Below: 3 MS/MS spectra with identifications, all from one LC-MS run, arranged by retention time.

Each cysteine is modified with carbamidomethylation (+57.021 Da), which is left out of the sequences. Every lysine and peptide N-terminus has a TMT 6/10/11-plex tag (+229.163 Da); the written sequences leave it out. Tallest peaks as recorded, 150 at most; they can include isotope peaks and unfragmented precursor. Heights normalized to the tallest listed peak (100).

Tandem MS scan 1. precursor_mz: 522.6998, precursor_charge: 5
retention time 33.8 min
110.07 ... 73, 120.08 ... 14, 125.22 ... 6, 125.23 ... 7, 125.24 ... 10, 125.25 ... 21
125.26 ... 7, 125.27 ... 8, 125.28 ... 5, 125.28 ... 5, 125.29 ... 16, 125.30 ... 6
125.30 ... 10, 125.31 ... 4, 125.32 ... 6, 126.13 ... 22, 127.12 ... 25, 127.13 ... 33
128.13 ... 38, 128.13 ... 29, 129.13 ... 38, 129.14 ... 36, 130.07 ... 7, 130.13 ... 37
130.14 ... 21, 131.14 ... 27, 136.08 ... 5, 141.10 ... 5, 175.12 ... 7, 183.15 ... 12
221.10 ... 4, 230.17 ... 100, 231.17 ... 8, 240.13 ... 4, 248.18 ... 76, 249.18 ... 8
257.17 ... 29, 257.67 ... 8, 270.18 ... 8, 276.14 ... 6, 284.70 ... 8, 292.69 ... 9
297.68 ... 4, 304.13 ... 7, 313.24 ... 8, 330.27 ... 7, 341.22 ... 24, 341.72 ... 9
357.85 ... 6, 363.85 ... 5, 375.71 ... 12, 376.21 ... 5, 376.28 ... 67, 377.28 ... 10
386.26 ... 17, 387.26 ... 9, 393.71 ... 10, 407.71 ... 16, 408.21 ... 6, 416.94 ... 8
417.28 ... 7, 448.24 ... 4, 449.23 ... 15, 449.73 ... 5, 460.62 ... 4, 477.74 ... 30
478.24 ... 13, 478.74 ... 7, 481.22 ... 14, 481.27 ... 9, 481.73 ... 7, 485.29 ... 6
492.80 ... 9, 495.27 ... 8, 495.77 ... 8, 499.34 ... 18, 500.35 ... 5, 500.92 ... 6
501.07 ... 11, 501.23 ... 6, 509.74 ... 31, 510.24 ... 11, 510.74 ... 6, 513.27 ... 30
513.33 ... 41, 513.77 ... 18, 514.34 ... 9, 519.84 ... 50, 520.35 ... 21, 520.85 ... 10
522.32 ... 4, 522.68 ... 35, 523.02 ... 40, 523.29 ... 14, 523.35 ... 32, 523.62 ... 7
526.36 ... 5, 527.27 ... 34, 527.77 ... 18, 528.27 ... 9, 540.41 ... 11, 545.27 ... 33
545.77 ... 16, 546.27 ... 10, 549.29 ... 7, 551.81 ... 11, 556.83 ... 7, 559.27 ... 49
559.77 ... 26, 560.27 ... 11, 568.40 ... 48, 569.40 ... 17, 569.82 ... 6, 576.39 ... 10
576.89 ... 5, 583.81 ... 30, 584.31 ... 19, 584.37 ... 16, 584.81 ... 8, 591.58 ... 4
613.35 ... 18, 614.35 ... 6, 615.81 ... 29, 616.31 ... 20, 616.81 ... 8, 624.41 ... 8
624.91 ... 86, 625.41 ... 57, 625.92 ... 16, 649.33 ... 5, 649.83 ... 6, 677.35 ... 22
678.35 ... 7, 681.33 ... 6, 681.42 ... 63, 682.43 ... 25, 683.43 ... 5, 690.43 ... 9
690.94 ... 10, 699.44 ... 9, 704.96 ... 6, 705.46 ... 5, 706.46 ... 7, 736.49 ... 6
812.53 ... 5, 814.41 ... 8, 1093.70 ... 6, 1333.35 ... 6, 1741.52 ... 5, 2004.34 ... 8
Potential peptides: {"M(ox)ATQHM(ox)GVLMPIKPAHK": "99%"}
PTMs: oxidation on M1 and oxidation on M6
Calculated mass: 2608.4624 Da
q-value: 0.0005
Measured neutral mass: 2608.463 Da
Ions assigned: 110.07 immonium H, 126.13 tag reporter, 127.12 tag reporter, 127.13 tag reporter, 128.13 tag reporter, 128.13 tag reporter, 129.13 tag reporter, 129.14 tag reporter, 130.13 tag reporter, 130.14 tag reporter, 131.14 tag reporter, 230.17 whole tag, 231.17 whole tag 13C, 257.17 y2²⁺, 257.67 y2²⁺ 13C, 270.18 int(GVL), 292.69 y3²⁺, 304.13 int(M(ox)GV), 341.22 y4²⁺, 341.72 y4²⁺ 13C, 376.28 y1, 377.28 y1 13C, 407.71 b5²⁺, 408.21 b5²⁺ 13C, 416.94 y7³⁺, 417.28 y7³⁺ 13C, 448.24 b2, 460.62 y8³⁺, 481.22 b6²⁺, 481.73 b6²⁺ 13C, 485.29 b3-CH4SO, 509.74 b7²⁺, 510.24 b7²⁺ 13C, 510.74 b7²⁺ 13C2, 513.33 y2, 514.34 y2 13C, 519.84 y5²⁺, 520.35 y5²⁺ 13C, 520.85 y5²⁺ 13C2, 526.36 int(KPA), 549.29 b3, 559.27 b8²⁺, 559.77 b8²⁺ 13C, 560.27 b8²⁺ 13C2, 568.40 int(PIK), 569.40 int(PIK) 13C, 576.39 y6²⁺, 576.89 y6²⁺ 13C, 584.37 y3, 613.35 b4-CH4SO, 614.35 b4-CH4SO 13C, 615.81 b9²⁺, 616.31 b9²⁺ 13C, 616.81 b9²⁺ 13C2, 624.91 y7²⁺, 625.41 y7²⁺ 13C, 625.92 y7²⁺ 13C2, 677.35 b4, 678.35 b4 13C, 681.33 b10²⁺, 681.42 y4, 682.43 y4 13C, 683.43 y4 13C2, 690.43 y8²⁺, 690.94 y8²⁺ 13C, 699.44 int(MPIK), 736.49 int(PIKPA), 814.41 b5

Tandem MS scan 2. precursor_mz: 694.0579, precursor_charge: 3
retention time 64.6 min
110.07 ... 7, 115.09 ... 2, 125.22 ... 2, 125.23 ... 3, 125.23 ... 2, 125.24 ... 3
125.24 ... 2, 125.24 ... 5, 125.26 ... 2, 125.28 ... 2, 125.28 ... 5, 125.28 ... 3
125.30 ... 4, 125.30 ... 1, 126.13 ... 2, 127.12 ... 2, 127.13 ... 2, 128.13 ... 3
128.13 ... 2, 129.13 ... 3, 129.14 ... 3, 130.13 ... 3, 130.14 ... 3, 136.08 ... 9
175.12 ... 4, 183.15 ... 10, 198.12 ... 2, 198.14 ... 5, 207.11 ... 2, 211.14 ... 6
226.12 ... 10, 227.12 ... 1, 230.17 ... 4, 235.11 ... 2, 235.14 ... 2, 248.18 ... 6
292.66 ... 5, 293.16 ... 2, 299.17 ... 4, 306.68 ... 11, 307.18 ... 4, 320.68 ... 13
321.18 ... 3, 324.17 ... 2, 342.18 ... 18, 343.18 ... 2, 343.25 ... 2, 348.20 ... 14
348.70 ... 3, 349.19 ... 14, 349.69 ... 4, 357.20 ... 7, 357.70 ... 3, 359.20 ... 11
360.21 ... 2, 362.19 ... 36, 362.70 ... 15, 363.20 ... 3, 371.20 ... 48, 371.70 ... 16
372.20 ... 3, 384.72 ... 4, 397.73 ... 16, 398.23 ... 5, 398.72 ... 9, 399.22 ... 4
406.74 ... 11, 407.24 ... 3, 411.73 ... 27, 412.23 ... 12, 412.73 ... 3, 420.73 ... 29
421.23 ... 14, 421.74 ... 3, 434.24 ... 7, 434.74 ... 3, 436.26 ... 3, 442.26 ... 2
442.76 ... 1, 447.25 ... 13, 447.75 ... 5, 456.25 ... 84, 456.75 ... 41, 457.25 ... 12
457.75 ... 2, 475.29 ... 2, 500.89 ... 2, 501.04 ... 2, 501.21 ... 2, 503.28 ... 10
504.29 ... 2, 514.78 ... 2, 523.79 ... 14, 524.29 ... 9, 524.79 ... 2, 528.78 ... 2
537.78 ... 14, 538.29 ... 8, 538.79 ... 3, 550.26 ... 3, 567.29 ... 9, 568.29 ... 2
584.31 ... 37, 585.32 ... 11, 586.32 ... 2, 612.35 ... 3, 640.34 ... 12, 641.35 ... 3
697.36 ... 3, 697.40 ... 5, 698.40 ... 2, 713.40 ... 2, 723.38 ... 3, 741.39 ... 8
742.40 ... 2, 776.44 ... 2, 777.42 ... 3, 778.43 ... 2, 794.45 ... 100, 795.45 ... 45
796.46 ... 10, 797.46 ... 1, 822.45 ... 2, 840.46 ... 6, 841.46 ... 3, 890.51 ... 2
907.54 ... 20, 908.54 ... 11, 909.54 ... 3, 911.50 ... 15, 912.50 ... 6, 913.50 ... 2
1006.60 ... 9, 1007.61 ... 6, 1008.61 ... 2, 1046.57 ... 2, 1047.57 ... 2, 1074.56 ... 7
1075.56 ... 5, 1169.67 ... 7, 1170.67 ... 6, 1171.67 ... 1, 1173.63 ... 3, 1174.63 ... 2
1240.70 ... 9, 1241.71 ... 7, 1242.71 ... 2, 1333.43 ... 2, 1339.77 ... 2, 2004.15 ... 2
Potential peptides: {"LCHTVAYVLPLPQPSR": "99%"}
PTMs: only the fixed ones
Calculated mass: 2079.1502 Da
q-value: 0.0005
Measured neutral mass: 2079.152 Da
Ions assigned: 110.07 immonium H, 126.13 tag reporter, 127.12 tag reporter, 127.13 tag reporter, 128.13 tag reporter, 128.13 tag reporter, 129.13 tag reporter, 129.14 tag reporter, 130.13 tag reporter, 130.14 tag reporter, 136.08 immonium Y, 175.12 y1, 183.15 int(LP-CO), 198.12 int(PQ-CO), 207.11 int(AY-CO), 211.14 int(LP), 226.12 int(PQ), 227.12 int(PQ) 13C, 230.17 whole tag, 235.11 int(AY), 292.66 y5²⁺, 293.16 y5²⁺ 13C, 320.68 b3²⁺, 321.18 b3²⁺ 13C, 342.18 y3-NH3, 343.18 y3-NH3 13C, 343.25 b1, 359.20 y3, 360.21 y3 13C, 362.19 b4-H2O²⁺, 362.70 b4-H2O²⁺ 13C, 363.20 b4-H2O²⁺ 13C2, 371.20 b4²⁺, 371.70 b4²⁺ 13C, 372.20 b4²⁺ 13C2, 397.73 y7²⁺, 398.23 y7²⁺ 13C, 411.73 b5-H2O²⁺, 412.23 b5-H2O²⁺ 13C, 412.73 b5-H2O²⁺ 13C2, 420.73 b5²⁺, 421.23 b5²⁺ 13C, 421.74 b5²⁺ 13C2, 436.26 int(PLPQ), 447.25 b6-H2O²⁺, 447.75 b6-H2O²⁺ 13C, 456.25 b6²⁺, 456.75 b6²⁺ 13C, 457.25 b6²⁺ 13C2, 457.75 b6²⁺ 13C3, 475.29 a2, 503.28 b2, 504.29 b2 13C, 528.78 b7-H2O²⁺, 537.78 b7²⁺, 538.29 b7²⁺ 13C, 538.79 b7²⁺ 13C2, 567.29 y5-NH3, 568.29 y5-NH3 13C, 584.31 y5, 585.32 y5 13C, 586.32 y5 13C2, 612.35 a3, 640.34 b3, 641.35 b3 13C, 697.40 y6, 698.40 y6 13C, 713.40 a4, 723.38 b4-H2O, 741.39 b4, 742.40 b4 13C, 776.44 y7-H2O, 777.42 y7-NH3, 778.43 y7-NH3 13C, 794.45 y7, 795.45 y7 13C, 796.46 y7 13C2, 797.46 y7 13C3, 822.45 b5-H2O, 840.46 b5, 841.46 b5 13C, 890.51 y8-NH3, 907.54 y8, 908.54 y8 13C, 909.54 y8 13C2, 911.50 b6, 912.50 b6 13C, 913.50 b6 13C2, 1006.60 y9, 1007.61 y9 13C, 1008.61 y9 13C2, 1046.57 a7, 1047.57 a7 13C, 1074.56 b7, 1075.56 b7 13C, 1169.67 y10, 1170.67 y10 13C, 1171.67 y10 13C2, 1173.63 b8, 1174.63 b8 13C, 1240.70 y11, 1241.71 y11 13C, 1242.71 y11 13C2, 1339.77 y12

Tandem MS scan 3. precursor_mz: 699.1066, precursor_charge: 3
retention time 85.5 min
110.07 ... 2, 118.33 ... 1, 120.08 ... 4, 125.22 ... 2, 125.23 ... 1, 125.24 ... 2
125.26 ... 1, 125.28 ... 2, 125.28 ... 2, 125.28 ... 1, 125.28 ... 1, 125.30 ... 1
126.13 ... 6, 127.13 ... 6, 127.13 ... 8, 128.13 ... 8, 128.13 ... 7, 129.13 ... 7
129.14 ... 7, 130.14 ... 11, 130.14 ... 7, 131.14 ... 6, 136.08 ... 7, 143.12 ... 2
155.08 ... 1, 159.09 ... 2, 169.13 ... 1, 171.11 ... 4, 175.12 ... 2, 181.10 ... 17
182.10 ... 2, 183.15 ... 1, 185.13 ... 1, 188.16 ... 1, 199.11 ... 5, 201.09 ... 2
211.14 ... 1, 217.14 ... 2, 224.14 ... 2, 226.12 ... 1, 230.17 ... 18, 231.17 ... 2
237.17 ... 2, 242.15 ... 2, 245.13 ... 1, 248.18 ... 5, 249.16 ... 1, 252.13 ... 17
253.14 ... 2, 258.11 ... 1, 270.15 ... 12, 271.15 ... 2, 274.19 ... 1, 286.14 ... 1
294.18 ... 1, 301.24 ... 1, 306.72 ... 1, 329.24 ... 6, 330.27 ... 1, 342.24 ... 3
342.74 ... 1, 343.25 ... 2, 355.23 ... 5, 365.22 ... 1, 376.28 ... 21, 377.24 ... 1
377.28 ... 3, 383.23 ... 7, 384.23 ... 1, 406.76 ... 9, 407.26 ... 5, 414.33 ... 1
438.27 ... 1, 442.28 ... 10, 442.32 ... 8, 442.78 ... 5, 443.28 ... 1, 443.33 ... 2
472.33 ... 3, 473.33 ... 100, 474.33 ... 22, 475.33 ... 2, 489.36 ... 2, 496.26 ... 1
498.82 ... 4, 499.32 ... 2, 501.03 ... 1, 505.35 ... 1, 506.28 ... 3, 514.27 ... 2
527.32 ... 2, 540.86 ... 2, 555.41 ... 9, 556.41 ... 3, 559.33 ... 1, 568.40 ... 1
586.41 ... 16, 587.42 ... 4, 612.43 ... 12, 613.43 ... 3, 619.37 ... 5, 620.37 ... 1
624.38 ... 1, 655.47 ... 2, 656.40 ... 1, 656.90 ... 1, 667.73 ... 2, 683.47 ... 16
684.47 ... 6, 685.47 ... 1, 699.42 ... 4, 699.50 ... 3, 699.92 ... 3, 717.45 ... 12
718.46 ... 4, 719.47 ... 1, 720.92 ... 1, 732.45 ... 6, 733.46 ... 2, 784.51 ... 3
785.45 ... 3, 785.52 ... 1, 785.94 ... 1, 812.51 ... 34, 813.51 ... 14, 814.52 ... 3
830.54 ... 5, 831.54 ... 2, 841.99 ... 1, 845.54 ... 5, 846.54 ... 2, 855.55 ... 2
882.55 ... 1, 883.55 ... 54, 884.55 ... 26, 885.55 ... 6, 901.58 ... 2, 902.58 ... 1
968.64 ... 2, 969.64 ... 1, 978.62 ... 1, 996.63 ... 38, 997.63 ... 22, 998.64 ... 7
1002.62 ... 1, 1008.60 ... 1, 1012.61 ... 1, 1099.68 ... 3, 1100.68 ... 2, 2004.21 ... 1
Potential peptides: {"VILGAEALPTALMLPK": "99%"}
PTMs: only the fixed ones
Calculated mass: 2094.2892 Da
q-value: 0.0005
Measured neutral mass: 2094.298 Da
Ions assigned: 126.13 tag reporter, 127.13 tag reporter, 127.13 tag reporter, 128.13 tag reporter, 128.13 tag reporter, 129.13 tag reporter, 129.14 tag reporter, 130.14 tag reporter, 130.14 tag reporter, 131.14 tag reporter, 143.12 int(LG-CO), 171.11 int(LG), 181.10 int(PT-H2O), 182.10 int(PT-H2O) 13C, 183.15 int(LP-CO), 185.13 int(AL), 199.11 int(PT), 201.09 int(AE), 211.14 int(LP), 217.14 int(LM-CO), 230.17 whole tag, 231.17 whole tag 13C, 237.17 y2²⁺, 242.15 int(LGA), 245.13 int(LM), 252.13 int(PTA-H2O), 253.14 int(PTA-H2O) 13C, 258.11 int(GAE), 270.15 int(PTA), 271.15 int(PTA) 13C, 301.24 a1, 329.24 b1, 355.23 int(ILGA), 376.28 y1, 377.28 y1 13C, 383.23 int(ALPT), 384.23 int(ALPT) 13C, 414.33 a2, 442.32 b2, 443.33 b2 13C, 473.33 y2, 474.33 y2 13C, 475.33 y2 13C2, 514.27 int(PTALM), 555.41 b3, 556.41 b3 13C, 568.40 y3-H2O, 586.41 y3, 587.42 y3 13C, 612.43 b4, 613.43 b4 13C, 655.47 a5, 683.47 b5, 684.47 b5 13C, 685.47 b5 13C2, 717.45 y4, 718.46 y4 13C, 719.47 y4 13C2, 784.51 a6, 785.52 a6 13C, 812.51 b6, 813.51 b6 13C, 814.52 b6 13C2, 830.54 y5, 831.54 y5 13C, 855.55 a7, 883.55 b7, 884.55 b7 13C, 885.55 b7 13C2, 901.58 y6, 902.58 y6 13C, 968.64 a8, 969.64 a8 13C, 978.62 b8-H2O, 996.63 b8, 997.63 b8 13C, 998.64 b8 13C2, 1002.62 y7, 1099.68 y8, 1100.68 y8 13C

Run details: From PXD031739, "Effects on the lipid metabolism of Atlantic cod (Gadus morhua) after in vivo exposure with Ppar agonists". The sample derives from Gadus morhua. Experimental condition: material: liver. Digestion was done with trypsin. Spectra from Q Exactive, fragmentation method HCD.